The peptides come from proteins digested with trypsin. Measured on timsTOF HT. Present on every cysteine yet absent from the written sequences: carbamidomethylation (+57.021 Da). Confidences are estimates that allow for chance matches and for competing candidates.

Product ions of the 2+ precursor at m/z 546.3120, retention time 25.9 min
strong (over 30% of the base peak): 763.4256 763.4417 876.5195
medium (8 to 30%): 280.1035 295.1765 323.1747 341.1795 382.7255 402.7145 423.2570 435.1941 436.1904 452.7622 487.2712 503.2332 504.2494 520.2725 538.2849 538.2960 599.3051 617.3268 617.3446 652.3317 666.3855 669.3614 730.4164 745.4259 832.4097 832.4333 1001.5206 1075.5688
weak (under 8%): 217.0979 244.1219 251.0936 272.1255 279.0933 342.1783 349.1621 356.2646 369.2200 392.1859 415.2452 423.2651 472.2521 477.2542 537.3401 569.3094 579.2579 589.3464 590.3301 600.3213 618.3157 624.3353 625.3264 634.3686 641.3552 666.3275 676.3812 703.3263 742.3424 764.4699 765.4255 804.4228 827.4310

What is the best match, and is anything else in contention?
TNIPKDYIK - 99%

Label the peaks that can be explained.
341.1795 is int PKD | 423.2570 is y3 | 487.2712 is y8-NH3^2 | 504.2494 is int PKDY | 520.2725 is y4-H2O | 538.2849 is y4 | 617.3268 is int PKDYI | 652.3317 is b6-NH3 | 666.3855 is y5 | 669.3614 is b6 | 745.4259 is y6-H2O | 763.4417 is y6 | 804.4228 is a7 | 832.4097 is b7 | 876.5195 is y7

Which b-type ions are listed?
b6 and b7.

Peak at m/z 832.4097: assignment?
That peak, m/z 832.4097, is b7: the first 7 residues (TNIPKDY), charge 1+.